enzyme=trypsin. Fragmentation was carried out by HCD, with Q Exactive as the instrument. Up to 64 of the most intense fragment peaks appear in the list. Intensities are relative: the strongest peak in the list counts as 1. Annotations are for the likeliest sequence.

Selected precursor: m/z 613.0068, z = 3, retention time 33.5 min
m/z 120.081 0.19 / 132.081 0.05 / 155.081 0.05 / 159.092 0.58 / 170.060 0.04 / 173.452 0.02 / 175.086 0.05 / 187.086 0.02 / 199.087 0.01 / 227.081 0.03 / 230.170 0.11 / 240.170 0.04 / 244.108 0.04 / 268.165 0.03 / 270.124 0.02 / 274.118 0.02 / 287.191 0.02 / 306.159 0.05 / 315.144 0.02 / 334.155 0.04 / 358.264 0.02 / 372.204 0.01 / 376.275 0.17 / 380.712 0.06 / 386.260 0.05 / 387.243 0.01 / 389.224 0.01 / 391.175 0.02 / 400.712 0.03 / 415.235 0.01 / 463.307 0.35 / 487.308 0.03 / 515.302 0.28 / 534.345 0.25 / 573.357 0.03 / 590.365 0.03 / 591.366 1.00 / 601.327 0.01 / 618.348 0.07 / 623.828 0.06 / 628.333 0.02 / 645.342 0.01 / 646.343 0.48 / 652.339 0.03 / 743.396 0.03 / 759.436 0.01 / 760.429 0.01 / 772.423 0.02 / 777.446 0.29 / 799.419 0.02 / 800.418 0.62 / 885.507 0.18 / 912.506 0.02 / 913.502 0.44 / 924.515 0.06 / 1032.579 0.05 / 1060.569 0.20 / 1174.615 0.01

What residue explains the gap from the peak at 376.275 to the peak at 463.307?
The residue matching the gap of 87.032 is serine (S), residue mass 87.032.

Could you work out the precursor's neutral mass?
Multiplying (m/z − 1.00728) by 3 gives a neutral mass of 1835.999 Da.

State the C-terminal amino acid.
Lysine, K.

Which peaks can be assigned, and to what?
immonium F 120.081 | int PG 155.081 | immonium W 159.092 | tag ion 230.170 | int WG 244.108 | int PGL 268.165 | b1+ 287.191 | int FW-CO 306.159 | int WGA 315.144 | int FW 334.155 | a2+ 358.264 | y1+ 376.275 | y5-NH3++ 380.712 | b2+ 386.260 | y5++ 389.224 | int FWG 391.175 | int PGLF 415.235 | y2+ 463.307 | a3+ 487.308 | b3+ 515.302 | y3+ 534.345 | y4-H2O+ 573.357 | y4+ 591.366 | a4+ 618.348 | b4-H2O+ 628.333 | b4+ 646.343 | b5+ 743.396 | y5-H2O+ 759.436 | a6+ 772.423 | y5+ 777.446 | b6+ 800.418 | a7+ 885.507 | b7+ 913.502 | y6+ 924.515 | a8+ 1032.579 | b8+ 1060.569

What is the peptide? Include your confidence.
[+229.1629]-GVEMPGLFWGASK[+229.1629]
Match confidence: 0.99
Could also be: -

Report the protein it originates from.
Elongation factor 1-beta 2 (At5g19510, Q9SCX3), residues 160 to 172; it is shared, with other genes numbering 2.

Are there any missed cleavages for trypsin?
No, none.